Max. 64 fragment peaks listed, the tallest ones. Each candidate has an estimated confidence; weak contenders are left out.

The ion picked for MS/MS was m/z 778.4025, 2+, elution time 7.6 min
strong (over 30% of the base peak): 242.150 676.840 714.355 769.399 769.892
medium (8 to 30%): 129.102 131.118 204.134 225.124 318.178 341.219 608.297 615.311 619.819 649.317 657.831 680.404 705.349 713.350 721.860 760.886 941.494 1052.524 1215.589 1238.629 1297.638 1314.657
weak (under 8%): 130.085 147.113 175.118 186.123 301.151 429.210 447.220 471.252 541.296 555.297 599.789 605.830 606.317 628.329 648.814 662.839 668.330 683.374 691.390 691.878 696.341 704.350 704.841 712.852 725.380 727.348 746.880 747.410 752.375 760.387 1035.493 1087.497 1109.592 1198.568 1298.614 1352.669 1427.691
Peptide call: IQVYSRH(cam)PAENGK 0.70
Observed mass: 1554.790 Da
Peak identities:
p-NH3^2+ 769.892
b2 242.150
p-H2O^2+ 769.399
b11^2+ 676.840
b12^2+ 705.349
y3 318.178
y11^2+ 657.831
y11 1314.657
y10 1215.589
b3 341.219
y12-NH3^2+ 713.350
y12^2+ 721.860
b10^2+ 619.819
y1-H2O 129.102
b10 1238.629
y10^2+ 608.297
b2-NH3 225.124
y9 1052.524
b7 941.494
y2 204.134
y11-NH3^2+ 649.317
y6 615.311
y11-NH3 1297.638
y10-NH3 1198.568
y3-NH3 301.151
y1 147.113
b6 747.410
y12-H2O^2+ 712.852
b9^2+ 555.297
y10-NH3^2+ 599.789
y4 447.220
b9 1109.592
b11-NH3^2+ 668.330
b12-H2O^2+ 696.341
y1-NH3 130.085
y9-NH3 1035.493
y4-H2O 429.210
b7^2+ 471.252
y2-H2O 186.123
b11 1352.669

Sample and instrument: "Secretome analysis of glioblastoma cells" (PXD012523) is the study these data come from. Sample: Homo sapiens. Proteolysis was carried out with trypsin. MS2 spectra: HCD, acquired on Q Exactive.